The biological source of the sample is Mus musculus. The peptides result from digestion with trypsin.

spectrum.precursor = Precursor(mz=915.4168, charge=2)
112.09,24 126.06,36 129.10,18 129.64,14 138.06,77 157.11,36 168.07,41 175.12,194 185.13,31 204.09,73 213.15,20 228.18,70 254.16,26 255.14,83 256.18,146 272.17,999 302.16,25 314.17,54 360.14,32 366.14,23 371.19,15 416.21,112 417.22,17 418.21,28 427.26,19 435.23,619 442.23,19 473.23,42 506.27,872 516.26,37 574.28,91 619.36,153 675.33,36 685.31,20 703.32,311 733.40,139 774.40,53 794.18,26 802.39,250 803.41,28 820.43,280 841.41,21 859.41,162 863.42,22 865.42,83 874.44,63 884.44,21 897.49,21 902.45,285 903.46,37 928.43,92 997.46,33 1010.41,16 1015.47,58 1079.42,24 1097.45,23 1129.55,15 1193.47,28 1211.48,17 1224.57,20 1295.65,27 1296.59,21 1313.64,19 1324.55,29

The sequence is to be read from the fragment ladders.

The 2+ precursor ion, m/z 915.4168, has neutral mass 1828.819 Da.

Stepping through the y ions from the C-terminus, beginning from water plus a proton (19.018):
y1 175.12: +156.10 = R
y2 272.17: +97.05 = P
y3 435.23: +163.06 = Y
y4 506.27: +71.04 = A
y5 619.36: +113.09 = L/I
y6 733.40: +114.04 = N
y7 820.43: +87.03 = S
Remainder from the last y ion to MH+: 1009.40 = a gap of unknown composition

b ladder, read from the N-terminal end, beginning with a proton (1.007):
b2 256.18: +255.17 = a gap that fits R + V (order open)
b3 416.21: +160.03 = C(+57.02)
b4 473.23: +57.02 = G
b5 574.28: +101.05 = T
b6 703.32: +129.04 = E
b7 802.39: +99.07 = V
b8 859.41: +57.02 = G
b9 1010.41: +151.00 = C(+47.98)
b11 1211.48: +201.07 = a gap that fits N + S (order open)
b12 1324.55: +113.07 = L/I

Sequence with mass gaps: [gap 255.17]C(cam)GTEVGC(triox)SNLAYPR. L is written for L/I.

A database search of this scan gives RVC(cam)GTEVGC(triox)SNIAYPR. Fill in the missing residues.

RV accounts for the 255.17 gap (calc. 255.170).
The whole peptide comes to 1828.820 Da, against 1828.819 measured.

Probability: 90%
Fragment assignments: 112.09 imm. R-NH3 | 157.11 y1-H2O | 175.12 y1 | 185.13 int(IA) | 228.18 a2 | 254.16 y2-H2O | 255.14 y2-NH3 | 256.18 b2 | 272.17 y2 | 416.21 b3 | 418.21 y3-NH3 | 435.23 y3 | 473.23 b4 | 506.27 y4 | 574.28 b5 | 619.36 y5 | 675.33 a6 | 685.31 b6-H2O | 703.32 b6 | 733.40 y6 | 802.39 b7 | 803.41 y7-NH3 | 820.43 y7 | 859.41 b8 | 1010.41 b9 | 1079.42 b10-H2O | 1193.47 b11-H2O | 1211.48 b11 | 1324.55 b12